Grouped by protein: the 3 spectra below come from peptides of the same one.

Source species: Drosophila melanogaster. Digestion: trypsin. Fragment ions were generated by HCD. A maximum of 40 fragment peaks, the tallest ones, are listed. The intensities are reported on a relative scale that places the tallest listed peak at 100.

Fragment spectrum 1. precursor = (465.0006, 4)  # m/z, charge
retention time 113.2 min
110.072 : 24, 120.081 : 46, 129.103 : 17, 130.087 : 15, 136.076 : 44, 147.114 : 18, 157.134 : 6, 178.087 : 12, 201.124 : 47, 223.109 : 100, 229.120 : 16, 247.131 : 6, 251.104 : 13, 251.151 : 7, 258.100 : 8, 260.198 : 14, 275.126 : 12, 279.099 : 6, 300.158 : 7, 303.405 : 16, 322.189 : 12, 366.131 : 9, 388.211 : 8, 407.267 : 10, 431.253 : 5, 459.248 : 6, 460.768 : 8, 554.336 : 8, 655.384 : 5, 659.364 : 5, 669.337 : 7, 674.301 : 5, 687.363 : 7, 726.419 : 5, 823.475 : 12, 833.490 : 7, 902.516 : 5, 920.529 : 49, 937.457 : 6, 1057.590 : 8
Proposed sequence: SYDLAIHHPPATFFLK
Assignment confidence: firm, 99%
Ion assignments: H immonium 110.072 | F immonium 120.081 | y1-H2O 129.103 | y1-NH3 130.087 | Y immonium 136.076 | y1 147.114 | int DL-CO 201.124 | a2 223.109 | int DL 229.120 | int HH-CO 247.131 | b2 251.104 | int IH 251.151 | y2 260.198 | int HH 275.126 | int YD 279.099 | int DLA 300.158 | int AIH 322.189 | b3 366.131 | int IHH 388.211 | y3 407.267 | int AIHH 459.248 | y8++ 460.768 | y4 554.336 | y5 655.384 | y6 726.419 | y7 823.475 | y8-H2O 902.516 | y8 920.529 | b8 937.457 | y9 1057.590

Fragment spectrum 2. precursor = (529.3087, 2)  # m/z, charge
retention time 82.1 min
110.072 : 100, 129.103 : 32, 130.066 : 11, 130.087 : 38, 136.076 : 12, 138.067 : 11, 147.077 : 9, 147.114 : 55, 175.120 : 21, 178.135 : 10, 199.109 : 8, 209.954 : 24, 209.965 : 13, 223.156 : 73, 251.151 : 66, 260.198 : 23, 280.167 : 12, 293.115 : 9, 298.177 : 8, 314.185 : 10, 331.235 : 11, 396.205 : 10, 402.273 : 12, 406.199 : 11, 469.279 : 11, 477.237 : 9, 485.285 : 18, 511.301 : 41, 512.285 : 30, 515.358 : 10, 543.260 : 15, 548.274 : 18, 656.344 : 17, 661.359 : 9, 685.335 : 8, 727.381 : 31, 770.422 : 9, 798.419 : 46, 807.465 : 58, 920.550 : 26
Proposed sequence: HLYEIAAIK
Assignment confidence: firm, 99%
Ion assignments: H immonium 110.072 | y1-H2O 129.103 | y1-NH3 130.087 | Y immonium 136.076 | y1 147.114 | a2 223.156 | b2 251.151 | y2 260.198 | int YE 293.115 | y3 331.235 | b3-H2O 396.205 | y4 402.273 | int LYE 406.199 | int YEIA 477.237 | y5 515.358 | b4 543.260 | b5 656.344 | b6 727.381 | a7 770.422 | b7 798.419 | y7 807.465 | y8 920.550

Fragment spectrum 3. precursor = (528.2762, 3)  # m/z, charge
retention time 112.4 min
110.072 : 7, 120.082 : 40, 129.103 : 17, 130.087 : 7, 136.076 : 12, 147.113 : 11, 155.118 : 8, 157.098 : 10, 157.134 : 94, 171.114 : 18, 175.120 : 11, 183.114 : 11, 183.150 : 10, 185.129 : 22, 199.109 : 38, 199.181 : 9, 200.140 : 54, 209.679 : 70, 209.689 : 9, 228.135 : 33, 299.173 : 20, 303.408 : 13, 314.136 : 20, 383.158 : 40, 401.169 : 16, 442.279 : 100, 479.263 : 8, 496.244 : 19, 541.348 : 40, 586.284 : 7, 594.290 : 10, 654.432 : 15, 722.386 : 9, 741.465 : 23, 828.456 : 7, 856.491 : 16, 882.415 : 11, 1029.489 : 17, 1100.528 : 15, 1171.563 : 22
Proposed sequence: AINIAAFC(+57.02)KDFNAK
Assignment confidence: firm, 99%
Ion assignments: F immonium 120.082 | y1-H2O 129.103 | y1-NH3 130.087 | y1 147.113 | a2 157.134 | b2 185.129 | y2-H2O 200.140 | b3 299.173 | y4 479.263 | y10++ 586.284 | y5 594.290 | y6 722.386 | y7 882.415 | y8 1029.489 | y9 1100.528 | y10 1171.563

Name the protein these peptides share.
Large ribosomal subunit protein uL11m (mRpL11, Q9VFJ2).

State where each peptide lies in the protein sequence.
AINIAAFCKDFNAK (47-60), SYDLAIHHPPATFFLK (81-96), HLYEIAAIK (120-128).

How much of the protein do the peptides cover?
The coverage comes to 39 of 196 residues, or 20%.